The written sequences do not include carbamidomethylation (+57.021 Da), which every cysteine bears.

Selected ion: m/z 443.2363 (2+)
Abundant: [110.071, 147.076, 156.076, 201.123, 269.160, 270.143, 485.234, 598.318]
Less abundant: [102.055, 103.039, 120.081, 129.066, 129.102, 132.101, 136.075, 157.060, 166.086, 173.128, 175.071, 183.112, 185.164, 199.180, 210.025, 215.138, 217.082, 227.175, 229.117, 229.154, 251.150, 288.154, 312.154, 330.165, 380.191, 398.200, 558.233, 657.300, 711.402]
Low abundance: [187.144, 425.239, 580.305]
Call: SSLISEIH
P(correct): 0.98
Theoretical neutral mass: 884.4603 Da; Share of listed intensity explained: 77%; Bonds covered: 6 of 7; Protein match: FAST kinase domain-containing protein 5, mitochondrial (FASTKD5, Q7L8L6); Position in protein: 452-459; Measured neutral mass: 884.458 Da; Order not shown by the fragments: none
What each peak is:
102.055,imm E
110.071,imm H
147.076,a(2)
156.076,y(1)
157.060,b(2)-H2O
173.128,int(SL-CO)
175.071,b(2)
183.112,int(SL-H2O)
199.180,int(LI-CO)
201.123,int(SL)
217.082,int(SE)
227.175,int(LI)
251.150,y(2)-H2O
269.160,y(2)
270.143,b(3)-H2O
288.154,b(3)
312.154,int(ISE-H2O)
330.165,int(ISE)
380.191,y(3)-H2O
398.200,y(3)
485.234,y(4)
580.305,y(5)-H2O
598.318,y(5)
711.402,y(6)

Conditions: The sample under study is from Homo sapiens. Conditions of this sample: material: prefrontal cortex, sarkosyl-insoluble filament extract; clinical group: FTLD-TDP type C; extract: sarkosyl-insoluble, chymotrypsin digest; fraction: 1. The enzyme used for digestion was chymotrypsin. Spectra from Q Exactive Plus, fragmentation method HCD.